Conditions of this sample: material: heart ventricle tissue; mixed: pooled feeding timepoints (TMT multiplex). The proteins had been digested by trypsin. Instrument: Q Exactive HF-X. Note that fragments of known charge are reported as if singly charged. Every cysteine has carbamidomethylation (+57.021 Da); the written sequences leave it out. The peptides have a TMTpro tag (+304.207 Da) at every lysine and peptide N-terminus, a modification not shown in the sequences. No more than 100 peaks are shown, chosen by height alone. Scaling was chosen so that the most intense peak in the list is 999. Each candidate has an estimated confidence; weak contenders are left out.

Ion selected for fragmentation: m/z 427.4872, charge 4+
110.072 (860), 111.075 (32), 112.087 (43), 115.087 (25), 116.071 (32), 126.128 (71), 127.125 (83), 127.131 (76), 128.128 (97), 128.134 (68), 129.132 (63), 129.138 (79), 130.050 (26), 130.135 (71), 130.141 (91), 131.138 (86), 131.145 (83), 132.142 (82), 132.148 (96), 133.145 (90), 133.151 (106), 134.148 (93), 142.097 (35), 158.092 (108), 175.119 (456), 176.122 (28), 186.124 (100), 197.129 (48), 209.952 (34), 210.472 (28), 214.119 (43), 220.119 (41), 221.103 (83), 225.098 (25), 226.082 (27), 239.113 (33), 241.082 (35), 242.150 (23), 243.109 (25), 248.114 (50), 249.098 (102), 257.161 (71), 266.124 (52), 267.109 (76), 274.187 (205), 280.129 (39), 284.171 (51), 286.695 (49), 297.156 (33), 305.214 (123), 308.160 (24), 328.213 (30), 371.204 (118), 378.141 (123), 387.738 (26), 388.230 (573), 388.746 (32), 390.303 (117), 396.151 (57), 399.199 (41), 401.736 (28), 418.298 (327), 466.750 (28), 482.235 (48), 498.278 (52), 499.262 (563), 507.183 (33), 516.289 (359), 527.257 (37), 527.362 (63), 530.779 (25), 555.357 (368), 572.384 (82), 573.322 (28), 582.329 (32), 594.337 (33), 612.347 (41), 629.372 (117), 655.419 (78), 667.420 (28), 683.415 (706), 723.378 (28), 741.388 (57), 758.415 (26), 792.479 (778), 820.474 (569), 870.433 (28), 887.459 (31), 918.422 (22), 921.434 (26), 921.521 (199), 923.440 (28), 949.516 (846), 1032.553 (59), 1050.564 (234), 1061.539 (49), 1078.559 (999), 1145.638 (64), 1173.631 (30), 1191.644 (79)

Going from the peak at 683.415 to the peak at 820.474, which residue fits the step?
The separation is 137.059, consistent with histidine (H) at residue mass 137.059.

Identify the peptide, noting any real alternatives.
LHQHEELQNVR
Confidence in the match: 0.99
Close rivals: none found

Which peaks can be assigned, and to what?
mz,ion
175.119,y1
274.187,y2
388.230,y3
516.289,y4
629.372,y5
758.415,y6
887.459,y7
418.298,b1
555.357,b2
683.415,b3
820.474,b4
949.516,b5
1078.559,b6
1191.644,b7
158.092,y1-17
257.161,y2-17
371.204,y3-17
498.278,y4-18
499.262,y4-17
612.347,y5-17
741.388,y6-17
870.433,y7-17
401.736,b4-18(2+)
466.750,b5-17(2+)
1061.539,b6-17
530.779,b6-18(2+)
1173.631,b7-18
390.303,a1
527.362,a2
655.419,a3
792.479,a4
921.521,a5
1050.564,a6
186.124,NV-28 internal
214.119,NV internal
239.113,HE-28 internal
242.150,LQ internal
243.109,QN internal
249.098,HE-18 internal
266.124,HQ internal
267.109,HE internal
378.141,HEE-18 internal
396.151,HEE internal
110.072,H immonium
112.087,R-17 immonium
305.214,whole tag
126.128,tag reporter
127.125,tag reporter
127.131,tag reporter
128.128,tag reporter
128.134,tag reporter
129.132,tag reporter
129.138,tag reporter
130.135,tag reporter
130.141,tag reporter
131.138,tag reporter
131.145,tag reporter
132.142,tag reporter
132.148,tag reporter
133.145,tag reporter
133.151,tag reporter
134.148,tag reporter
111.075,H immonium isotope
176.122,y1 isotope